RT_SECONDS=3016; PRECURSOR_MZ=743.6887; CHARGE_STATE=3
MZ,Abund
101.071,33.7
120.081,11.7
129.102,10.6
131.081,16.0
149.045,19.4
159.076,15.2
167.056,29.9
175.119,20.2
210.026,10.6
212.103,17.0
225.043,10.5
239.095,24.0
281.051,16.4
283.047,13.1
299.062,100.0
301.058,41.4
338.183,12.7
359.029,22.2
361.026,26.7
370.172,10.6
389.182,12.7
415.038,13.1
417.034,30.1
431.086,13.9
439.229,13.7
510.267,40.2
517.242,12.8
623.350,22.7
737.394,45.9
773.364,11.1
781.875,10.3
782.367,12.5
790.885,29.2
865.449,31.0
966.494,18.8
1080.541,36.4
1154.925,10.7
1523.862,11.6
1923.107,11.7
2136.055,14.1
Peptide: SAQTFNPTSSQNTQNLATYR - 0.99
Mods: none
Molecular formula: C93H145N29O35
Explained intensity: 48%
Bonds covered: 11 of 19
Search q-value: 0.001
Interpreted peaks:
175.119 → y1+
338.183 → y2+
439.229 → y3+
510.267 → y4+
623.350 → y5+
737.394 → y6+
865.449 → y7+
966.494 → y8+
1080.541 → y9+
790.885 → y14++
159.076 → b2+
781.875 → y14-H2O++
782.367 → y14-NH3++
370.172 → b4-H2O+
517.242 → b5-H2O+
131.081 → a2+
212.103 → int(NP)
101.071 → imm Q
120.081 → imm F

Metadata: Organism of origin: Sus scrofa domesticus. Native AMPA receptor complexes were purified from pig cerebellar synaptosomes with a GluA4-selective nanobody and analysed by label-free semi-quantitative proteomics to define core subunit and auxiliary subunit (TARP) composition. Triplicate purifications compared digitonin solubilisation, solubilisation with LMNG, and digitonin solubilisation after immunodepletion of GluA2. Conditions of this sample: material: cerebellar synaptosome AMPA receptor complexes; treatment: GluA4 nanobody (Nb74) pull-down. Protease used: trypsin. MS2 spectra: HCD, acquired on Q Exactive Plus.